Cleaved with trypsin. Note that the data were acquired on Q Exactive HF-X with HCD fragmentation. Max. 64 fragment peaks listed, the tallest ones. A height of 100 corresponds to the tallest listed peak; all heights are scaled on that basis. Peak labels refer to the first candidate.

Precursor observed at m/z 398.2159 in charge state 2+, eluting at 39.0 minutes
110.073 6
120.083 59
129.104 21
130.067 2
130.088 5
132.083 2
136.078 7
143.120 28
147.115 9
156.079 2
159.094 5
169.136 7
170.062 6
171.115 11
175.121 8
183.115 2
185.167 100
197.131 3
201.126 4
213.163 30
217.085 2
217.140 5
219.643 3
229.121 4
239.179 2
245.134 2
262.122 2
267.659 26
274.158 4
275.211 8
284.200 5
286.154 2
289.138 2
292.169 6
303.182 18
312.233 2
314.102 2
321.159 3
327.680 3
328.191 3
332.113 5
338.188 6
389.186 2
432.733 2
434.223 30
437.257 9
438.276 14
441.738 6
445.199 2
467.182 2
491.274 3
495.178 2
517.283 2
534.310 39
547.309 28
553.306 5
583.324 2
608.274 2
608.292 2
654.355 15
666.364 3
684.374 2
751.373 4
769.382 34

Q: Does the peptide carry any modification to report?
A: None to report.

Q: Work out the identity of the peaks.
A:
  175.121 y1
  338.188 y2
  437.257 y3
  534.310 y4
  267.659 y4^2
  262.122 b3
  321.159 y2-NH3
  517.283 y4-NH3
  120.083 F immonium
  136.078 Y immonium

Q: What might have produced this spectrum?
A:
  GGFPVYR, 0.95
Probably mixed in: VLVLDTDYKK [z=3] - y1 147.115, b2 213.163, y2 275.211, b3 312.233, y3 438.276, y4 553.306, y5 654.355, y6 769.382